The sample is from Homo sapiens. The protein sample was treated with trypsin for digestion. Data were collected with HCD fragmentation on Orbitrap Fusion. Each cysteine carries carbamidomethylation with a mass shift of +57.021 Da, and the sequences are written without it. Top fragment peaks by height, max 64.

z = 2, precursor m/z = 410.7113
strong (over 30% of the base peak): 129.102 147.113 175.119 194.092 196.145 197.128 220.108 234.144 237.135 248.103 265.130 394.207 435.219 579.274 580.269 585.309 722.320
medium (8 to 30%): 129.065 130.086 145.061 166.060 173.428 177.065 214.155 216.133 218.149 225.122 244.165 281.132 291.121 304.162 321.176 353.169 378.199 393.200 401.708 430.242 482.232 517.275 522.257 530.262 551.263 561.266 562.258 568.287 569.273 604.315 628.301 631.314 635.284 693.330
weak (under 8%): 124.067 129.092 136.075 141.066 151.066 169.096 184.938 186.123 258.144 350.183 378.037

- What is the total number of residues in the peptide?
  Number of residues: 9.

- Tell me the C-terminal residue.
  Lysine, symbol K.

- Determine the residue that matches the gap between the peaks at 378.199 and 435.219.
  For a gap of 57.020, the match is glycine (G), with residue mass 57.021.

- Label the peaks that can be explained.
  147.113 y1+ +K
234.144 y2+ +S
321.176 y3+ +S
378.199 y4+ +G
435.219 y5+ +G
522.257 y6+ +S
579.274 y7+ +G
129.102 y1-H2O+
130.086 y1-NH3+
216.133 y2-H2O+
561.266 y7-H2O+
281.132 y7-H2O++
225.122 b2-NH3+
482.232 b6-H2O+
569.273 b7-H2O+
214.155 a2+
401.708 precursor-H2O++
258.144 int(IGS)

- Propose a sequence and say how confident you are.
    QIGSGGSSK	confident

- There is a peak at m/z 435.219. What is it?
  The m/z 435.219 peak is y5+, meaning the last 5 residues (GGSSK), charge 1+.

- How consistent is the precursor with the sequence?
  The m/z should be 410.7116 in theory, so the error is -0.7 ppm.

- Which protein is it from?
  Dual specificity protein kinase TTK (TTK, P33981), residues 530 to 538.